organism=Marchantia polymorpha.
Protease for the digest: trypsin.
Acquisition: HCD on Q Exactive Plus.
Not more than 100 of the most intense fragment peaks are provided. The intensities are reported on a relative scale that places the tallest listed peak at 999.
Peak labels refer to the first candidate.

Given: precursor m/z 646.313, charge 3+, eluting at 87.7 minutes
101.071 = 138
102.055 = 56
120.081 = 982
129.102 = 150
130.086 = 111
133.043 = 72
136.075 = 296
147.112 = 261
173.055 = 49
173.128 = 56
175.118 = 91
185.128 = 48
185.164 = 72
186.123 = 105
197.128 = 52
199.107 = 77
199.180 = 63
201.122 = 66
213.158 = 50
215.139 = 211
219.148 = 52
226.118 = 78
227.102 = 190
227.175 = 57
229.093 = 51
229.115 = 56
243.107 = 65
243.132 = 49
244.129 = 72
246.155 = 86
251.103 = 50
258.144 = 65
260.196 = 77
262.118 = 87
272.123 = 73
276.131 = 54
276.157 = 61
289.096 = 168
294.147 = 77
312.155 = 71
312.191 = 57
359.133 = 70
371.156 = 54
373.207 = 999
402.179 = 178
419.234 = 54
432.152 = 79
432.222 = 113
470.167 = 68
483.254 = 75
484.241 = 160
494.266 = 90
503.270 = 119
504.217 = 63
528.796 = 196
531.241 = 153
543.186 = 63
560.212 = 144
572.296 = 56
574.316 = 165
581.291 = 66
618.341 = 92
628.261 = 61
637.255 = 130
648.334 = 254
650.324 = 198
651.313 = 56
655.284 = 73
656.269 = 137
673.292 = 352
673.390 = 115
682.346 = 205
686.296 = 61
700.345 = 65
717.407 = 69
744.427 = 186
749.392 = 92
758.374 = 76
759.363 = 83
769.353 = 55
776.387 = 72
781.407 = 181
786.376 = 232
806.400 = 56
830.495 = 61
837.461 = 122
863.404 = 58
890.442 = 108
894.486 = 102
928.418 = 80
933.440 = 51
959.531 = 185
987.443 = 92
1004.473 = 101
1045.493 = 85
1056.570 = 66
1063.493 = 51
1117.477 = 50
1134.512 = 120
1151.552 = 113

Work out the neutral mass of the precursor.
The calculation (m/z − 1.00728) × 3 returns 1935.917 Da.

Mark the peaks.
- 101.071: imm(Q)
- 102.055: imm(E)
- 120.081: imm(F)
- 129.102: y1-18
- 130.086: y1-17
- 133.043: imm(C(cam))
- 147.112: y1
- 173.055: b2
- 199.107: int(PE-28)
- 199.180: int(LI-28)
- 226.118: int(QP)
- 227.102: int(PE)
- 227.175: int(LI)
- 229.093: int(NN)
- 243.107: int(NQ)
- 244.129: a3
- 258.144: y2-18
- 262.118: int(FN)
- 272.123: b3
- 276.131: int(QF)
- 276.157: y2
- 289.096: int(C(cam)Q)
- 373.207: y3
- 402.179: int(C(cam)QL)
- 432.152: b4
- 483.254: y4-18
- 484.241: y4-17
- 504.217: int(FNNQ)
- 543.186: b5-17
- 560.212: b5
- 648.334: y5
- 655.284: b6-18
- 656.269: b6-17
- 673.292: b6
- 758.374: y6-18
- 759.363: y6-17
- 769.353: b7-17
- 776.387: y6
- 786.376: b7
- 890.442: y7
- 933.440: b8
- 987.443: y8-17
- 1004.473: y8
- 1134.512: y9-17
- 1151.552: y9

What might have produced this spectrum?
N(deam)GVC(cam)QLIFNNQFQPEK
Assignment confidence: 95%

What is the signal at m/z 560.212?
Peak at m/z 560.212, assigned b5: the first 5 residues (NGVCQ), charge 1+.

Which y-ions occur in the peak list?
y1, y2, y3, y5, y6, y7, y8 and y9.

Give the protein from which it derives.
thioredoxin-dependent peroxiredoxin (AXG93_4368s2330, A0A176VZF9), residues 189 to 204.

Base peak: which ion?
Peak m/z 373.207 -> y3: the last 3 residues (PEK), charge 1+.